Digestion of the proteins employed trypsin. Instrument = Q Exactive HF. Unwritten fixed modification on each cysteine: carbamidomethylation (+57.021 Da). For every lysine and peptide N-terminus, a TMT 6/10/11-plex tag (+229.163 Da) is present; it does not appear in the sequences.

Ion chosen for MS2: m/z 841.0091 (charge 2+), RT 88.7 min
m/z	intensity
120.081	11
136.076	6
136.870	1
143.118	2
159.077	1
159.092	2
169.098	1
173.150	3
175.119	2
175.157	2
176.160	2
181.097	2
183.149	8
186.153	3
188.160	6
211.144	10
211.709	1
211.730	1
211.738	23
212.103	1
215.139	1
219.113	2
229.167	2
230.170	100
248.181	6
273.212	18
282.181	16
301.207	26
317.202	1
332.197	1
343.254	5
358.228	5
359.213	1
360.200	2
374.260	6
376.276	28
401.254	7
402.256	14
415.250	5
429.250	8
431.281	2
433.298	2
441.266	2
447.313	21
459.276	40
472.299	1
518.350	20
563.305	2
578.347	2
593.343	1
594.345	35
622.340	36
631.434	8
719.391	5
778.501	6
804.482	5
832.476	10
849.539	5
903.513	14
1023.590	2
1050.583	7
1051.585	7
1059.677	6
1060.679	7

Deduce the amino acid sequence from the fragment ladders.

The precursor is at m/z 841.0091, its charge is 2+, and its neutral mass is 1680.004 Da.

y ions read from the C-terminal end; the starting point is water plus a proton (19.018):
y1 376.276: +357.258 = K(+229.16)
y2 447.313: +71.037 = A
y3 518.350: +71.037 = A
y4 631.434: +113.084 = L/I
y5 778.501: +147.067 = F
y6 849.539: +71.038 = A
y8 1059.677: +210.138 = possibly L/I + P
Step from the final y ion to the whole peptide (MH+): 621.33 = an unassigned stretch

b ions, from the N-terminus, starting at a proton (1.007):
b1 301.207: +300.200 = A with the terminal +229.16
b2 402.256: +101.049 = T
b3 459.276: +57.020 = G
b4 622.340: +163.064 = Y
b5 719.391: +97.051 = P
b6 832.476: +113.085 = L/I
b7 903.513: +71.037 = A
b8 1050.583: +147.070 = F

Sequence matched: ATGYPLAFIAAK (theoretical mass 1680.002 Da). The ladders do not distinguish L from I.

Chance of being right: 99%
Annotation: {"imm. F": 120.081, "imm. Y": 136.076, "int TG": 159.077, "int PL-CO": 183.149, "int PL": 211.144, "int AF": 219.113, "intact tag": 230.170, "a1": 273.212, "int PLA": 282.181, "b1": 301.207, "int LAF": 332.197, "a2": 374.260, "y1": 376.276, "b2": 402.256, "int PLAF": 429.250, "a3": 431.281, "b3-H2O": 441.266, "y2": 447.313, "b3": 459.276, "y3": 518.350, "a4": 594.345, "b4": 622.340, "y4": 631.434, "b5": 719.391, "y5": 778.501, "a6": 804.482, "b6": 832.476, "y6": 849.539, "b7": 903.513, "b8": 1050.583, "b8 iso1": 1051.585, "y8": 1059.677, "y8 iso1": 1060.679}